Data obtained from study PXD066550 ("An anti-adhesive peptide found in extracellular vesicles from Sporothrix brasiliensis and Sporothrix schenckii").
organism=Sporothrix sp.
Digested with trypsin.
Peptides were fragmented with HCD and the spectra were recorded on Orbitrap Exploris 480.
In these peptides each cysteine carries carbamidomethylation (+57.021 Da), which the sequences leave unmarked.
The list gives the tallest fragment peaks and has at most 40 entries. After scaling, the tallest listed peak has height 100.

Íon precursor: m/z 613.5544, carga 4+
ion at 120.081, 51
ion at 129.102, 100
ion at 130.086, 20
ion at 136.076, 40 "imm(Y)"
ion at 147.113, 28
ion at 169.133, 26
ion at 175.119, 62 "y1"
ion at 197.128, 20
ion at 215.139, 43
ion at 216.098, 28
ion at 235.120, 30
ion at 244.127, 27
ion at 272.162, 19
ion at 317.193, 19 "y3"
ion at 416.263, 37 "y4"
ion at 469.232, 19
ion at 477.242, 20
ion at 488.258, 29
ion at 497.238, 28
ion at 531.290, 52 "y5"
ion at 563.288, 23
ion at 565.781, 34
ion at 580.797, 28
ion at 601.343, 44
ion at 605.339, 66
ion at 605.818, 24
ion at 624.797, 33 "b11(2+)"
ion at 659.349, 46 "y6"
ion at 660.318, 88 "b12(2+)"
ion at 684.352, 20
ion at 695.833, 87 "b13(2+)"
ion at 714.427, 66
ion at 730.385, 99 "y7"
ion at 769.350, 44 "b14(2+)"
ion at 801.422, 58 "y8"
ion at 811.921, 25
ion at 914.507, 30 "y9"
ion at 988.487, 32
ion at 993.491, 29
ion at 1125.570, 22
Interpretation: VKADRDESSPYAAM[Oxidation]LAAQDVAAR
Estimated confidence: 98%
Not ruled out: none close
Theoretical neutral mass: 2450.1860 Da
Backbone bonds with an ion: 11 of 22
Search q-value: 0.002
Source protein: Ribosomal 40S subunit protein S14B (RPS14B, A0ABP0B6M0)
Measured neutral mass: 2450.188 Da